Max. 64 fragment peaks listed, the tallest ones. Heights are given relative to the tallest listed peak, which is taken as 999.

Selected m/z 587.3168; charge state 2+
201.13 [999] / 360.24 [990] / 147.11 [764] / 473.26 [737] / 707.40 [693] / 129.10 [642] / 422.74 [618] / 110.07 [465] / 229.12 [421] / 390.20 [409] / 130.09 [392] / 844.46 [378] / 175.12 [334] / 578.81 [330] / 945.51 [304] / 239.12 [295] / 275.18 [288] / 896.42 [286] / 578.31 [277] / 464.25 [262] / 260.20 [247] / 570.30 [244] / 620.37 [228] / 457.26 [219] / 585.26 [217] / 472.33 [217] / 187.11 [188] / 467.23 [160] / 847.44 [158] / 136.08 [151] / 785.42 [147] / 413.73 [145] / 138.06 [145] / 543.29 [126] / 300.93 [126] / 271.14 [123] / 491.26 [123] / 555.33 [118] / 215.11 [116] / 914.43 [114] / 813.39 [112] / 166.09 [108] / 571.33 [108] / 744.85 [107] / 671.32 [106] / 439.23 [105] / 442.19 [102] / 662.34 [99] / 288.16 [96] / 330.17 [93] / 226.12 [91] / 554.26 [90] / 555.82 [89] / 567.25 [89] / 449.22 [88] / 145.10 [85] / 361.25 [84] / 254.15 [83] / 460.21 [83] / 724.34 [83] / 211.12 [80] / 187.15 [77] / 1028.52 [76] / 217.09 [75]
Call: DITHSSTATLK
Confidence: firm
Formula: C49H84N14O19; Precursor mass error: +13.1 ppm; Share of listed intensity explained: 62%; Backbone bonds with an ion: 7 of 10; Neutral mass: 1172.619 Da; Order taken from the database: D1-I2, S6-A8
What each peak is:
201.13 [999] <a2> / 360.24 [990] <none> / 147.11 [764] <y1> / 473.26 [737] <y9++> / 707.40 [693] <y7> / 129.10 [642] <y1-H2O> / 422.74 [618] <y8++> / 110.07 [465] <imm(H)> / 229.12 [421] <b2> / 390.20 [409] <none> / 130.09 [392] <y1-NH3> / 844.46 [378] <y8> / 175.12 [334] <none> / 578.81 [330] <parent-H2O++ isotope> / 945.51 [304] <y9> / 239.12 [295] <int TH> / 275.18 [288] <none> / 896.42 [286] <b9-H2O> / 578.31 [277] <parent-H2O++> / 464.25 [262] <y9-H2O++> / 260.20 [247] <y2> / 570.30 [244] <none> / 620.37 [228] <y6> / 457.26 [219] <none> / 585.26 [217] <none> / 472.33 [217] <none> / 187.11 [188] <none> / 467.23 [160] <b4> / 847.44 [158] <none> / 136.08 [151] <none> / 785.42 [147] <none> / 413.73 [145] <y8-H2O++> / 138.06 [145] <none> / 543.29 [126] <none> / 300.93 [126] <none> / 271.14 [123] <none> / 491.26 [123] <none> / 555.33 [118] <none> / 215.11 [116] <none> / 914.43 [114] <b9> / 813.39 [112] <b8> / 166.09 [108] <none> / 571.33 [108] <none> / 744.85 [107] <none> / 671.32 [106] <none> / 439.23 [105] <a4> / 442.19 [102] <none> / 662.34 [99] <none> / 288.16 [96] <none> / 330.17 [93] <b3> / 226.12 [91] <none> / 554.26 [90] <b5> / 555.82 [89] <none> / 567.25 [89] <none> / 449.22 [88] <b4-H2O> / 145.10 [85] <none> / 361.25 [84] <y3> / 254.15 [83] <none> / 460.21 [83] <none> / 724.34 [83] <b7-H2O> / 211.12 [80] <int TH-CO> / 187.15 [77] <none> / 1028.52 [76] <none> / 217.09 [75] <none>

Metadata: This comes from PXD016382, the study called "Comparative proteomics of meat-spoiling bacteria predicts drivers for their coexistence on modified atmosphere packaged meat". Experimental condition: material: bacterial cells; medium: meat simulation medium; time: exponential growth phase. The sample was digested using trypsin. Data were collected with HCD fragmentation on Q Exactive HF-X.